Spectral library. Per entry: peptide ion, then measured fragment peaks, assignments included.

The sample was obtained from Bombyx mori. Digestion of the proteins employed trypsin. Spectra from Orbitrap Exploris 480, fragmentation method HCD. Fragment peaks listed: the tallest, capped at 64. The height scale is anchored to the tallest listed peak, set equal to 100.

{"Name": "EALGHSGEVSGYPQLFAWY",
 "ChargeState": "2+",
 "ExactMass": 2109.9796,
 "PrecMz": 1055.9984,
 "mz": [1187.536, 226.119, 159.092, 351.135, 339.203, 368.161, 258.124, 880.419, 1169.526, 1159.540, 1024.472, 763.357, 781.350, 1412.655, 486.273, 706.829, 230.129, 1006.461, 557.310, 1743.844, 187.087, 1525.739, 508.251, 967.450, 198.124, 862.406, 924.461, 595.285, 949.439, 1672.805, 1141.526, 458.277, 261.160, 529.315, 743.388, 480.258, 311.208, 332.198, 652.305, 715.397, 405.196, 594.272, 1394.645, 852.425, 754.362, 988.451, 1745.808, 749.368, 580.270, 577.276, 931.438, 243.145, 874.364, 219.113, 987.459, 439.202, 753.353, 1497.750, 823.406, 540.279, 1655.798, 643.303, 634.299, 697.824],
 "height": [100, 75, 66, 55, 35, 31, 29, 23, 23, 22, 20, 18, 17, 14, 13, 12, 12, 11, 11, 10, 10, 10, 9, 9, 9, 8, 8, 8, 8, 7, 7, 7, 6, 6, 6, 6, 5, 5, 5, 5, 5, 4, 4, 4, 4, 4, 4, 4, 4, 4, 4, 3, 3, 3, 3, 3, 3, 3, 3, 3, 3, 3, 3, 3],
 "ion": ["b12", "int PQ", "imm(W)", "", "int PQL", "y2", "int AW", "b9", "b12-18", "a12", "b11", "", "b8", "b14", "int PQLF", "b14(2+)", "int AW-28", "b11-18", "int PQLFA", "b17", "", "b15", "b5", "b10", "int PQ-28", "b9-18", "y7", "b6", "b10-18", "b16", "", "", "int LF", "", "int PQLFAW", "a5", "", "int LFA", "b7", "", "int FAW", "b12(2+)", "b14-18", "a9", "b15-18(2+)", "", "", "", "", "b6-18", "", "", "", "int FA", "", "y3", "a8", "", "", "", "", "", "b7-18", "b14-18(2+)"]}
Probability: 99%

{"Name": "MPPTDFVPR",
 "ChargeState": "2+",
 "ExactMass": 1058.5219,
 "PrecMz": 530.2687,
 "mz": [831.438, 128.107, 464.749, 175.119, 136.076, 129.102, 563.316, 120.081, 848.449, 905.471, 518.310, 147.113, 734.384, 416.223, 201.108, 928.493, 733.426, 143.118, 195.113, 287.136, 130.087, 171.113, 633.338, 185.129, 181.098, 199.181, 871.376, 272.172, 161.093, 173.129, 625.314, 676.403, 255.145, 213.124, 167.118, 139.123, 756.349, 157.134, 227.178, 513.307, 218.151, 310.177, 269.126, 158.093, 207.113, 131.081, 229.100, 385.172, 813.425, 911.477, 660.401, 239.114, 116.071, 363.200, 291.169, 896.503, 201.126, 159.078, 524.269, 228.137, 199.109, 461.202, 129.066, 159.094],
 "height": [100, 55, 49, 42, 34, 31, 26, 25, 23, 23, 22, 21, 19, 19, 18, 15, 15, 13, 12, 11, 11, 11, 10, 10, 9, 9, 8, 8, 7, 7, 7, 7, 7, 7, 7, 7, 7, 6, 6, 6, 6, 6, 6, 5, 5, 5, 5, 5, 5, 5, 5, 5, 5, 5, 5, 5, 5, 4, 4, 4, 4, 4, 4, 4],
 "ion": ["y7", "", "y8(2+)", "y1", "", "", "", "imm(F)", "", "", "y4", "", "y6", "y7(2+)", "a2", "y8", "", "", "int PP", "", "", "int PT-28", "y5", "", "int PT-18", "", "", "y2", "", "", "", "", "y2-17", "", "int PP-28", "", "", "", "", "", "", "", "", "y1-17", "", "", "b2", "", "y7-18", "", "", "", "", "", "", "", "", "", "", "", "int PT", "int PTDF", "", ""]}
Probability: 99%

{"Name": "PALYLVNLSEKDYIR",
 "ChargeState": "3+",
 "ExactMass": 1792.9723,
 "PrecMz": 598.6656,
 "mz": [169.098, 240.135, 858.470, 729.428, 910.465, 1137.593, 616.343, 277.155, 212.140, 175.119, 249.160, 957.540, 294.182, 1236.663, 282.182, 823.429, 339.204, 348.193, 451.276, 1023.548, 694.391, 569.300, 488.285, 675.378, 373.257, 618.835, 566.294, 756.909, 423.226, 840.459, 185.129, 184.145, 185.165, 311.208, 558.330, 1083.581, 445.247, 1120.569, 233.165, 468.249, 390.241, 1349.745, 214.119, 913.526, 211.109, 417.252, 156.077, 327.205, 967.527, 159.092, 200.139, 813.452, 157.134, 315.206, 274.188, 868.450, 213.163, 848.969, 676.364, 171.114, 289.163, 201.124, 935.457, 244.167],
 "height": [100, 99, 98, 89, 65, 59, 59, 52, 49, 47, 43, 40, 33, 32, 31, 27, 27, 26, 23, 23, 22, 19, 19, 18, 18, 18, 17, 17, 15, 15, 15, 15, 14, 14, 14, 14, 13, 13, 12, 12, 12, 10, 10, 10, 10, 10, 9, 9, 9, 9, 9, 8, 8, 7, 7, 7, 7, 7, 7, 6, 6, 6, 6, 6],
 "ion": ["b2", "", "", "", "y7", "y9", "", "", "", "y1", "", "", "", "y10", "b3", "y6", "", "int ALY", "", "y8", "y5", "y9(2+)", "", "y11(2+)", "", "y10(2+)", "y4", "y12(2+)", "", "y14-17(2+)", "", "", "", "", "b5", "b10-17", "b4", "y9-17", "", "", "int LYL", "y11", "", "", "", "a4", "", "int LVN", "", "", "", "y13(2+)", "", "", "", "", "", "y14(2+)", "", "", "", "", "", ""]}
Probability: 99%

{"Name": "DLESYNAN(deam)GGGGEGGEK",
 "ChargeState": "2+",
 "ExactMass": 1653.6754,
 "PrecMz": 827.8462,
 "mz": [201.124, 747.329, 229.119, 1047.437, 862.356, 933.394, 1297.533, 1210.502, 358.163, 390.199, 427.184, 494.229, 690.308, 406.173, 633.285, 445.195, 307.144, 493.224, 1030.410, 796.392, 223.108, 278.115, 764.402, 569.236, 1426.579, 576.263, 199.072, 217.083, 519.247, 476.201, 333.178, 590.245, 844.343, 1280.513, 793.337, 423.262, 809.387, 243.135, 334.102, 915.386, 1029.422, 251.103, 340.154, 810.404, 1193.486, 348.121, 562.253, 362.137, 541.238, 1279.519, 159.092, 551.323, 477.156, 347.113, 1409.565, 330.168, 186.089, 183.113, 175.120, 347.166, 365.145, 818.408, 301.116, 682.319],
 "height": [100, 60, 60, 58, 53, 44, 36, 25, 23, 23, 19, 17, 15, 14, 14, 11, 10, 10, 10, 9, 9, 9, 9, 8, 8, 8, 7, 6, 6, 6, 6, 6, 5, 5, 5, 5, 4, 4, 4, 4, 4, 4, 4, 4, 4, 4, 4, 4, 3, 3, 3, 3, 3, 3, 3, 3, 3, 3, 3, 3, 3, 3, 3, 3],
 "ion": ["a2", "y9", "b2", "y12", "y10", "y11", "y14", "y13", "b3", "y4", "b4-18", "", "y8", "", "y7", "b4", "", "", "y12-17", "", "int SY-28", "int YN", "", "", "y15", "y6", "int ES-18", "int ES", "y5", "", "y3", "b5-18", "y10-18", "y14-17", "b7", "", "", "int LE", "", "y11-18", "y12-18", "int SY", "b3-18", "", "", "", "", "", "", "y14-18", "", "", "", "", "", "a3", "int NA", "", "", "", "int SYN", "", "int NAN(deam)", ""]}
Probability: 99%